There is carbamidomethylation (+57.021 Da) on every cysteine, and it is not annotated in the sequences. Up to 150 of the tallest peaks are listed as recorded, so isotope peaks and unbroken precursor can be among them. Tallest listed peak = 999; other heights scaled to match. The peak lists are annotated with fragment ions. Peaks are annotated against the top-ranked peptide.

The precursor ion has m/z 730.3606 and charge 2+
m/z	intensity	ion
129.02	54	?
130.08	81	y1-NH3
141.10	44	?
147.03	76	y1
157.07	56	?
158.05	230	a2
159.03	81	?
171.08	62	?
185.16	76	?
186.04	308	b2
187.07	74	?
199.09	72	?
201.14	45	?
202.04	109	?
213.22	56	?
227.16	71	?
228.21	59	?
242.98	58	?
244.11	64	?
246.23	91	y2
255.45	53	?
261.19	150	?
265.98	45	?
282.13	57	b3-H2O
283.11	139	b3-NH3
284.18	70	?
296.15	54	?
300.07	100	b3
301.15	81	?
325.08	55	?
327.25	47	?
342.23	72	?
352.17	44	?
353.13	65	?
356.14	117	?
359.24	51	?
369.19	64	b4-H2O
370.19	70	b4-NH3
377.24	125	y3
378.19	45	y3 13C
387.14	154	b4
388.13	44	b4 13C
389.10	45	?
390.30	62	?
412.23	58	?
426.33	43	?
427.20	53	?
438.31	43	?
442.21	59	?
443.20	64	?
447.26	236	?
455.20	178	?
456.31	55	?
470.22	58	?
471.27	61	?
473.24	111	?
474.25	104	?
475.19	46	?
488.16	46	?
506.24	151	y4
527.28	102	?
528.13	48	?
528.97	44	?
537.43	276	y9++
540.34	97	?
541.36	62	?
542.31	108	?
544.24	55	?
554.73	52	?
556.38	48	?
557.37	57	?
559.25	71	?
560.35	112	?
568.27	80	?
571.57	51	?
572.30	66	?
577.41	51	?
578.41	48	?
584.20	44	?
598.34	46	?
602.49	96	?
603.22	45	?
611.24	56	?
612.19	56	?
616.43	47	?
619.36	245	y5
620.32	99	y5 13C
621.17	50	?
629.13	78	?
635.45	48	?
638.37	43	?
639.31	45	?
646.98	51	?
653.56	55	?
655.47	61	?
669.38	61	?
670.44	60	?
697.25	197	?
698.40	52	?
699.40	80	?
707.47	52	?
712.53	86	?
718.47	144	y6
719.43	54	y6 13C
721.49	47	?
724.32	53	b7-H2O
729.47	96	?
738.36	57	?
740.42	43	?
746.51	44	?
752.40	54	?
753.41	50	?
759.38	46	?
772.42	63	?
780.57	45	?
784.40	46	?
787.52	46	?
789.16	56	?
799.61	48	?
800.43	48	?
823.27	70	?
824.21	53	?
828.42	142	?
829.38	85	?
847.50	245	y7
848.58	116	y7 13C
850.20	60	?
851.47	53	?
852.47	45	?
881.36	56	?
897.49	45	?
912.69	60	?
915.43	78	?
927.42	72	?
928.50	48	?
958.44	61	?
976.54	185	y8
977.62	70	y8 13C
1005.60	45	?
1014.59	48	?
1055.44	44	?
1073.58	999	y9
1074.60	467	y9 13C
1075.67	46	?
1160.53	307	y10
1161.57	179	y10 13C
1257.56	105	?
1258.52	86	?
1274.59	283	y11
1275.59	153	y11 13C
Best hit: NANSPEEVLEMVK
Estimated probability: 0.99
Runners-up: none found
Elemental formula: C61H102N16O23S
Precursor mass error: +2.9 ppm
Measured neutral mass: 1458.707 Da

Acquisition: The specimen is from Arabidopsis thaliana. Conditions of this sample: treatment: CLE45 peptide; material: roots; dose: 20 nM; time: 3 h treatment; extract: anti-GFP immunoprecipitate, gel lane 15-250 kDa. Digestion protease: trypsin. Instrument = Orbitrap Fusion. Fragment tolerance: 0.5 m/z.